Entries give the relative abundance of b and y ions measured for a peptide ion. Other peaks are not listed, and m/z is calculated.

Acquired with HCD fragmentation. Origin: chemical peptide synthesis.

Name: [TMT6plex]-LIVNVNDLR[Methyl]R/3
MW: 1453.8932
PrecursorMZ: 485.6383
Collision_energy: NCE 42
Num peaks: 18
175.119 53 y1
229.664 66 y3^2
287.177 3 y4^2
343.254 74 b1
344.198 2 y5^2
393.733 3 y6^2
450.754 4 y7^2
456.338 100 b2
458.320 5 y3
500.288 9 y8^2
555.407 48 b3
556.830 8 y9^2
573.347 2 y4
640.898 3 b9^2
669.450 35 b4
687.390 3 y5
768.518 5 b5
997.588 6 b7

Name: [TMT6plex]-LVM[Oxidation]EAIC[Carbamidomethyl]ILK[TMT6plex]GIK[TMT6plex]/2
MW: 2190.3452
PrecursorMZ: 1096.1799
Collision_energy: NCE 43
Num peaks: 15
343.254 100 b1
376.276 61 y1
442.323 55 b2
489.360 11 y2
546.381 33 y3
589.358 6 b3
718.401 4 b4
789.438 8 b5
903.639 32 y4
1016.723 20 y5
1129.807 9 y6
1289.838 14 y7
1402.922 7 y8
1473.959 7 y9
1603.002 6 y10

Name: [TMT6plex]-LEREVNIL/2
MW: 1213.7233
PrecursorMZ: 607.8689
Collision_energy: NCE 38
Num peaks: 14
132.102 7 y1
245.186 10 y2
343.254 9 b1
379.224 20 b4^2
428.758 9 b5^2
472.297 18 b2
485.780 100 b6^2
542.322 24 b7^2
628.398 1 b3
743.441 5 y6
757.441 1 b4
856.509 2 b5
872.484 4 y7
970.552 10 b6

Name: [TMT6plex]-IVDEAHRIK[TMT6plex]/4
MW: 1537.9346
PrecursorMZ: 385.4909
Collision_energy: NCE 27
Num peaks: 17
261.511 16 y4^3
285.190 29 y5^3
323.234 15 y3^2
343.254 77 b1
350.868 5 b7^3
366.547 6 y7^3
376.276 44 y1
391.764 100 y4^2
427.282 95 y5^2
442.323 36 b2
489.360 23 y2
491.803 44 y6^2
549.317 69 y7^2
557.350 62 b3
598.851 5 y8^2
686.392 28 b4
757.429 4 b5

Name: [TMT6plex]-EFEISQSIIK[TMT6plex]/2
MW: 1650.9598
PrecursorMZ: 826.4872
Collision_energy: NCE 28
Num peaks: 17
359.213 44 b1
376.276 100 y1
489.360 56 y2
506.281 28 b2
602.444 19 y3
635.324 66 b3
689.476 39 y4
748.408 60 b4
835.440 25 b5
904.567 65 y6
963.498 27 b6
1017.651 37 y7
1050.531 18 b7
1146.693 17 y8
1163.615 26 b8
1276.699 40 b9
1293.762 30 y9

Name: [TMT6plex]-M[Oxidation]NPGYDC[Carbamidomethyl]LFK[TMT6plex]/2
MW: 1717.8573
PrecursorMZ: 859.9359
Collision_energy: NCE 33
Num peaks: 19
376.276 89 y1
377.206 44 b1
491.249 51 b2
523.344 61 y2
588.301 2 b3
614.815 21 y8^2
636.428 21 y3
645.323 5 b4
671.837 6 y9^2
796.459 100 y4
808.386 5 b5
911.486 32 y5
923.413 18 b6
1074.549 16 y6
1083.444 4 b7
1131.571 15 y7
1196.528 4 b8
1228.623 82 y8
1342.666 25 y9

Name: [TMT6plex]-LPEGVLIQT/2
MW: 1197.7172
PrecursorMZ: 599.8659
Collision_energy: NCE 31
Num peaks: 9
120.066 2 y1
248.124 10 y2
343.254 11 b1
361.208 2 y3
569.350 3 b3
626.371 19 b4
725.440 76 b5
838.524 100 b6
951.608 33 b7

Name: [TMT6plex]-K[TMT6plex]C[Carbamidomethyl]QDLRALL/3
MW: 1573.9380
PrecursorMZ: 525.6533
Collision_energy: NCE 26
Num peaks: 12
132.102 2 y1
245.186 2 y2
294.218 4 b1^2
374.233 1 b2^2
438.262 2 b3^2
472.324 2 y4
495.776 100 b4^2
552.318 2 b5^2
585.408 45 y5
587.428 1 b1
700.435 2 y6
988.524 1 y8

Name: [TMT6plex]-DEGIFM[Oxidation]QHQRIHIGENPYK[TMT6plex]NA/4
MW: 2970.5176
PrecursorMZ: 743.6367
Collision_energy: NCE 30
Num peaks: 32
204.098 4 y2
345.197 12 b1
411.240 72 y5^2
468.261 9 y6^2
474.240 4 b2
496.580 5 b10^3
531.261 7 b3
561.356 60 y3
579.961 42 b12^3
617.656 18 b13^3
617.835 4 y9^2
636.663 15 b14^3
644.345 23 b4
679.677 29 b15^3
686.365 7 y10^2
717.692 78 b16^3
724.419 41 y4
750.043 13 b17^3
791.414 14 b5
800.909 17 b11^2
820.957 5 y12^2
821.472 100 y5
869.438 36 b12^2
876.450 6 y20^3
884.986 6 y13^2
923.483 4 b19^3
925.980 8 b13^2
935.515 14 y6
953.516 6 y14^2
1019.012 7 b15^2
1076.034 19 b16^2
1121.579 13 y8

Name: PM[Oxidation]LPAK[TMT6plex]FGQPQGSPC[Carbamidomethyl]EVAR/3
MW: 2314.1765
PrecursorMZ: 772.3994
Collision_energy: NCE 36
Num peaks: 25
175.119 45 y1
245.095 100 b2
246.156 5 y2
345.224 10 y3
358.180 21 b3
366.179 5 y6^2
442.267 7 b6^2
474.267 6 y4
515.802 2 b7^2
526.269 3 b5
550.761 9 y10^2
608.341 4 b9^2
634.298 3 y5
731.350 27 y6
818.383 8 y7
875.404 36 y8
895.464 8 y14^2
930.983 7 y15^2
979.509 57 y16^2
1003.463 13 y9
1036.051 14 y17^2
1100.515 87 y10
1215.676 5 b9
1285.595 16 y12
1432.664 8 y13

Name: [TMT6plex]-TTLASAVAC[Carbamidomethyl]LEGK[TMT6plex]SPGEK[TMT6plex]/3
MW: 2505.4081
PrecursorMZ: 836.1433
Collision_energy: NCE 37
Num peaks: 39
330.200 2 y4^2
331.218 42 b1
376.276 53 y1
432.266 44 b2
505.318 7 y2
545.350 47 b3
552.345 10 y6^2
562.340 9 y3
580.856 64 y7^2
616.387 42 b4
645.377 18 y8^2
659.393 100 y4
701.919 12 y9^2
703.419 32 b5
746.425 60 y5
774.456 46 b6
781.934 18 y10^2
817.453 30 y11^2
866.987 25 y12^2
873.524 36 b7
881.003 33 b13^2
902.506 14 y13^2
924.519 29 b14^2
944.561 22 b8
946.022 21 y14^2
981.540 20 y15^2
1001.556 4 b16^2
1038.082 7 y16^2
1066.077 9 b17^2
1088.606 13 y17^2
1103.682 5 y6
1104.592 11 b9
1160.704 17 y7
1217.676 4 b10
1289.747 8 y8
1346.719 8 b11
1402.831 4 y9
1562.861 5 y10
1633.898 3 y11